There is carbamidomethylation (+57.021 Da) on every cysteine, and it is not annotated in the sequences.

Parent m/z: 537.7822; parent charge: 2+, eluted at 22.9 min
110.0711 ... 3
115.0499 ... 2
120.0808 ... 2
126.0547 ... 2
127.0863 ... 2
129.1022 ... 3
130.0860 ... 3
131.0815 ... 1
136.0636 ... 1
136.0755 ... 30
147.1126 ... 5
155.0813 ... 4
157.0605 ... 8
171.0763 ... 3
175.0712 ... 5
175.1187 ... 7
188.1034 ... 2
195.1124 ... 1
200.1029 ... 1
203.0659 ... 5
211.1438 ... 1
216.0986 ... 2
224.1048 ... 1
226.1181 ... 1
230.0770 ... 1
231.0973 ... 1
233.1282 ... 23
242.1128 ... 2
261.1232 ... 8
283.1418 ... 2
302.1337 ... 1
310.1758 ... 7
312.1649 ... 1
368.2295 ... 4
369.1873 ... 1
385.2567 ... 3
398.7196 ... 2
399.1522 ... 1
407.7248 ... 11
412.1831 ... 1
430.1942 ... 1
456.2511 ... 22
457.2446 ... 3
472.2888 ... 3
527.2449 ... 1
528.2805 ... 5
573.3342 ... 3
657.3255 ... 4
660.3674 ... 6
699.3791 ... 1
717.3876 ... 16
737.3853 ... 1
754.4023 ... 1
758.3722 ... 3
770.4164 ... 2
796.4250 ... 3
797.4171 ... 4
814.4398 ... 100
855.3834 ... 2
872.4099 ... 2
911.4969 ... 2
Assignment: YPPGSTSPIR (prob. 0.99)
Elemental formula: C48H75N13O15
Cleavages seen: 8 of 9
Source protein: Basement membrane-specific heparan sulfate proteoglycan core protein (Hspg2, E9PZ16)
Location: 2335-2344
Termini: one end was not made by the enzyme
Order not fixed by the main ion series: P8-I9
What each peak is: 127.0863 is int PG-CO, 136.0755 is immonium Y, 155.0813 is int PG, 175.1187 is y1, 195.1124 is int PP, 211.1438 is int PI, 224.1048 is int PGS-H2O, 233.1282 is a2, 242.1128 is int PGS, 261.1232 is b2, 368.2295 is y3-NH3, 385.2567 is y3, 398.7196 is y8-H2O^2, 407.7248 is y8^2, 430.1942 is int PGSTS, 456.2511 is y9^2, 472.2888 is y4, 527.2449 is int PPGSTS, 573.3342 is y5, 660.3674 is y6, 699.3791 is y7-H2O, 717.3876 is y7, 796.4250 is y8-H2O, 797.4171 is y8-NH3, 814.4398 is y8, 911.4969 is y9

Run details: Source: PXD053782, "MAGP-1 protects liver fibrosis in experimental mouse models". Sample origin: Mus musculus. Experimental condition: material: liver extracellular matrix scaffold; genotype: wild type (Mfap2+/+ littermate); treatment: carbon tetrachloride (CCl4) injection; time: 8 weeks of CCl4; extract: decellularized insoluble matrix, in-solution digest. Peptides were produced with trypsin as the protease. The peptide ions were fragmented by HCD; the mass spectrometer was LTQ Orbitrap Elite.